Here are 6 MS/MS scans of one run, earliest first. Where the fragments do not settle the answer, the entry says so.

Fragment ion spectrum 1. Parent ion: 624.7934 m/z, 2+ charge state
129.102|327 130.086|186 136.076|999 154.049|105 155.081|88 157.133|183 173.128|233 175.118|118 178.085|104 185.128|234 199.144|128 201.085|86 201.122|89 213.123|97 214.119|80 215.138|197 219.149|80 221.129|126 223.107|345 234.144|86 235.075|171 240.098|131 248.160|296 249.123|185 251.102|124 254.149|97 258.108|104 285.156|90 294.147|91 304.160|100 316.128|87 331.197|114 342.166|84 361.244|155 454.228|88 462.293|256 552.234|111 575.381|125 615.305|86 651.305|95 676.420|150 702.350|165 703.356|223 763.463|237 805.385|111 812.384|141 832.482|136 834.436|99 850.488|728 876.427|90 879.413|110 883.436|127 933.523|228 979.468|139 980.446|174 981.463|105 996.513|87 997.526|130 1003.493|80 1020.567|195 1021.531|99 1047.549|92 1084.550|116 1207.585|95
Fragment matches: 294.147: y2 +M[Oxidation]K, 552.234: y4 +EE, 651.305: y5 +V, 213.123: b2 +[Formyl]-AL, 342.166: b3 +E, 129.102: y1-H2O, 130.086: y1-NH3, 185.128: a2
Assignment: [Formyl]-ALEQQVEEM[Oxidation]K
Estimated probability: 35%

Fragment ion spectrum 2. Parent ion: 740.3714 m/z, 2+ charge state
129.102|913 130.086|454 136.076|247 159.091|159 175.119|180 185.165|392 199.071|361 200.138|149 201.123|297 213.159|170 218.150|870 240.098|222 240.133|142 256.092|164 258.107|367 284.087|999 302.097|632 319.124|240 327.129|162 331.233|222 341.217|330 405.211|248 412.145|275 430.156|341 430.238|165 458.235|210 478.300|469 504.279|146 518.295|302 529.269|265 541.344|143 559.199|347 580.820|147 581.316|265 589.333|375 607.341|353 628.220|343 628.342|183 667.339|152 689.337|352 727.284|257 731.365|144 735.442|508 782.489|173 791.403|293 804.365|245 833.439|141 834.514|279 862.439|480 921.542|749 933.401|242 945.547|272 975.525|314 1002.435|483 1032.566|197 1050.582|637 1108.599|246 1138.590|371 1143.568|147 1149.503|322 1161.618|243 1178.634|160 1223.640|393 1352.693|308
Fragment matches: 218.150: y2 +AK, 331.233: y3 +L, 478.300: y4 +F, 607.341: y5 +E, 735.442: y6 +K, 834.514: y7 +V, 921.542: y8 +S, 1050.582: y9 +E, 1178.634: y10 +Q, 302.097: b3 +[Formyl]-GSE, 430.156: b4 +Q, 559.199: b5 +E, 1002.435: b9, 1149.503: b10 +F, 129.102: y1-H2O, 130.086: y1-NH3, 200.138: y2-H2O, 201.123: y2-NH3, 589.333: y5-H2O, 1032.566: y9-H2O, 1161.618: y10-NH3, 580.820: y10-H2O++, 284.087: b3-H2O, 412.145: b4-H2O, 628.220: b6-H2O, 727.284: b7-H2O, 731.365: precursor-H2O++, 240.098: internal EQ-H2O, 258.107: internal EQ, 405.211: internal KEF, 504.279: internal VKEF, 518.295: internal KEFL
Assignment: [Formyl]-GSEQESVKEFLAK
Estimated probability: 80%
Not ruled out: GS[Formyl]EQESVKEFLAK, probability 5%
Same sequence; the site is what is uncertain.

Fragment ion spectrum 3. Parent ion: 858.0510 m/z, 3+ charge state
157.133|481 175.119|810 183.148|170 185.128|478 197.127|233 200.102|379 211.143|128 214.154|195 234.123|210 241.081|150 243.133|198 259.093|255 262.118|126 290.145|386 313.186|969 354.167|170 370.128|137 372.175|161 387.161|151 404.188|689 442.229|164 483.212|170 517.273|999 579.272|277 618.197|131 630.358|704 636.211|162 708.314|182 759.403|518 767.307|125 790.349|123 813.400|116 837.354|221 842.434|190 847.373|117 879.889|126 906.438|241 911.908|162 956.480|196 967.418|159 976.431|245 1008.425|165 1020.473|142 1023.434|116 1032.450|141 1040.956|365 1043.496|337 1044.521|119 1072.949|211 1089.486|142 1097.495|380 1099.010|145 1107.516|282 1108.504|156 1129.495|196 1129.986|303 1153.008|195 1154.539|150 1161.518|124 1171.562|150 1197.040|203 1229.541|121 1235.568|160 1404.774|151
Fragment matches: 175.119: y1 +R, 290.145: y2 +D, 404.188: y3 +N, 517.273: y4 +L, 630.358: y5 +L, 759.403: y6 +E, 906.438: y7 +M[Oxidation], 1020.473: y8 +N, 1107.516: y9 +S, 1235.568: y10 +Q, 185.128: b2 +IA, 313.186: b3 +Q, 579.272: b5 +LE[Cation:Al], 708.314: b6 +E, 837.354: b7 +E, 387.161: y3-NH3, 842.434: y7-CH4SO, 956.480: y8-CH4SO, 1089.486: y9-H2O, 1171.562: y10-CH4SO, 157.133: a2, 200.102: internal AQ, 241.081: internal EE-H2O, 243.133: internal EL, 259.093: internal EE, 354.167: internal EEL-H2O, 372.175: internal EEL
Assignment: IAQLEEELEEEQSNM[Oxidation]ELLNDR plus an aluminium ion in place of three protons (+23.958 Da), site not determined
Estimated probability: 90%

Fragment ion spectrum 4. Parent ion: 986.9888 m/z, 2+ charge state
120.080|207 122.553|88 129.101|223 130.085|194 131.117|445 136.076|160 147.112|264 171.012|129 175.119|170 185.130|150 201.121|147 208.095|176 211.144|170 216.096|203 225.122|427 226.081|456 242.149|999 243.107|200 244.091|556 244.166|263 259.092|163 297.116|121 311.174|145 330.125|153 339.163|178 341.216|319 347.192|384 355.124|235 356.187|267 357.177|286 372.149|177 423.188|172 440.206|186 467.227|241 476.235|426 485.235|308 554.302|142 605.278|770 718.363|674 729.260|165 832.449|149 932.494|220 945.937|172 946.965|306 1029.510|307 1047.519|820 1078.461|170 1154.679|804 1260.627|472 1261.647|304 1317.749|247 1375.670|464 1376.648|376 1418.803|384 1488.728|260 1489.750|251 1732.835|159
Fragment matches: 147.112: y1 +K, 347.192: y3 +AE, 476.235: y4 +E, 605.278: y5 +E, 718.363: y6 +L, 932.494: y8 +TL, 1047.519: y9 +S[Formyl], 1260.627: y11 +NV, 1375.670: y12 +D, 1488.728: y13 +L, 242.149: b2 +LQ, 356.187: b3 +N, 485.235: b4 +E, 129.101: y1-H2O, 130.085: y1-NH3, 1029.510: y9-H2O, 225.122: b2-NH3, 339.163: b3-NH3, 467.227: b4-H2O, 216.096: internal NE-CO, 226.081: internal NE-H2O, 243.107: internal QN, 244.091: internal NE, 259.092: internal EE, 357.177: internal NEL, 372.149: internal QNE
Assignment: LQNELDNVS[Formyl]TLLEEAEK
Estimated probability: 85%
Modified residues: formylation on S9
Chemical formula: C83H137N21O34
Order not shown by the fragments: L1-Q2, N7-V8, T10-L11, A15-E16

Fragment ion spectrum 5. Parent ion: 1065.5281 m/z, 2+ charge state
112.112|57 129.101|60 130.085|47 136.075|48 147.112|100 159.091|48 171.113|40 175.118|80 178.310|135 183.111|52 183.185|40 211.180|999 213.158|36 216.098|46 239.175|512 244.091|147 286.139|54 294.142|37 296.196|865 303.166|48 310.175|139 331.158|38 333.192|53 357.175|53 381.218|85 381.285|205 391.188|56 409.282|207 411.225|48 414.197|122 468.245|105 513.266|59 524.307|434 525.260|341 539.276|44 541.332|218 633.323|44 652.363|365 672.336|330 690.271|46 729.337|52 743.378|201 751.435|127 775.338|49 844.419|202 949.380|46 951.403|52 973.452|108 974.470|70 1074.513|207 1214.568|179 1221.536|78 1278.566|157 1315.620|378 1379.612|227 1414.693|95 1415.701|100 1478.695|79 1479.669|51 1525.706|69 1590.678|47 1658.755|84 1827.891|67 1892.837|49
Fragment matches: 147.112: y1 +K, 310.175: y2 +Y, 381.218: y3 +A, 468.245: y4 +S, 525.260: y5 +G, 672.336: y6 +F, 743.378: y7 +A, 844.419: y8 +T, 973.452: y9 +E, 1074.513: y10 +T, 1221.536: y11 +M[Oxidation], 1278.566: y12 +G, 1379.612: y13 +T, 1478.695: y14 +V, 239.175: b2 +[Delta:H(2)C(2)]-IV, 296.196: b3 +G, 409.282: b4 +L, 524.307: b5 +D, 652.363: b6 +Q, 751.435: b7 +V, 129.101: y1-H2O, 130.085: y1-NH3, 1214.568: y12-CH4SO, 1315.620: y13-CH4SO, 112.112: a1, 211.180: a2, 381.285: a4, 171.113: internal GL, 216.098: internal GSA, 244.091: internal DQ, 286.139: internal GLD, 357.175: internal LDQ, 414.197: internal GLDQ, 136.075: immonium Y
Assignment: [Delta:H(2)C(2)]-IVGLDQVTGM[Oxidation]TETAFGSAYK
Estimated probability: 90%
Modified residues: an acetaldehyde adduct on the N-terminus and oxidation on M10
Order not shown by the fragments: I1-V2

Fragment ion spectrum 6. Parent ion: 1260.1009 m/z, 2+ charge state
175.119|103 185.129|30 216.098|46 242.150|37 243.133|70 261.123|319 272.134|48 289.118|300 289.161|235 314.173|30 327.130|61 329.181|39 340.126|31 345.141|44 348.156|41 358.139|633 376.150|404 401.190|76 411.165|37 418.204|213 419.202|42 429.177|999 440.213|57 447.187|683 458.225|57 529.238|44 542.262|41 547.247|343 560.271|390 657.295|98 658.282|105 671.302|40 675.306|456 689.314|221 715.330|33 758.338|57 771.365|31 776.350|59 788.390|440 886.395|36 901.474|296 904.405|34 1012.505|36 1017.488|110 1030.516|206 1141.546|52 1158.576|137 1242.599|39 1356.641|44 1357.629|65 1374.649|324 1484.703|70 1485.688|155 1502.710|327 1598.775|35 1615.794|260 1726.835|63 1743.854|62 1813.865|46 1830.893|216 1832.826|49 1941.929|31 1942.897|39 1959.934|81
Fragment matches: 175.119: y1 +R, 289.161: y2 +N, 418.204: y3 +E, 547.247: y4 +E, 675.306: y5 +Q, 788.390: y6 +L, 901.474: y7 +L, 1030.516: y8 +E, 1158.576: y9 +Q, 1374.649: y11 +DT, 1502.710: y12 +Q, 1615.794: y13 +L, 1743.854: y14 +Q, 1830.893: y15 +S, 1959.934: y16 +E, 289.118: b2 +[Delta:H(2)C(2)]-DF, 376.150: b3 +S, 447.187: b4 +A, 560.271: b5 +L, 689.314: b6 +E, 776.350: b7 +S, 904.405: b8 +Q, 1017.488: b9 +L, 272.134: y2-NH3, 529.238: y4-H2O, 657.295: y5-H2O, 658.282: y5-NH3, 771.365: y6-NH3, 1012.505: y8-H2O, 1141.546: y9-NH3, 1242.599: y10-NH3, 1356.641: y11-H2O, 1357.629: y11-NH3, 1484.703: y12-H2O, 1485.688: y12-NH3, 1598.775: y13-NH3, 1726.835: y14-NH3, 1813.865: y15-NH3, 1941.929: y16-H2O, 1942.897: y16-NH3, 358.139: b3-H2O, 429.177: b4-H2O, 542.262: b5-H2O, 671.302: b6-H2O, 758.338: b7-H2O, 886.395: b8-H2O, 261.123: a2, 348.156: a3, 185.129: internal AL, 216.098: internal SQ, 242.150: internal QL, 243.133: internal LE, 314.173: internal ALE, 327.130: internal ESQ-H2O, 329.181: internal SQL, 345.141: internal ESQ, 458.225: internal LESQ
Assignment: [Delta:H(2)C(2)]-DFSALESQLQDTQELLQEENR
Estimated probability: 90%
Modified residues: an acetaldehyde adduct on the N-terminus
Order not shown by the fragments: D1-F2, D11-T12

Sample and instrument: The material is from Mus musculus. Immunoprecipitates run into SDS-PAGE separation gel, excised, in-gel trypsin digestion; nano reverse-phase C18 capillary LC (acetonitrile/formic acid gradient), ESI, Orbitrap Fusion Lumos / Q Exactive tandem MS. Peptides were generated by digestion with trypsin. MS instrument: Orbitrap Fusion Lumos | fragmentation: HCD.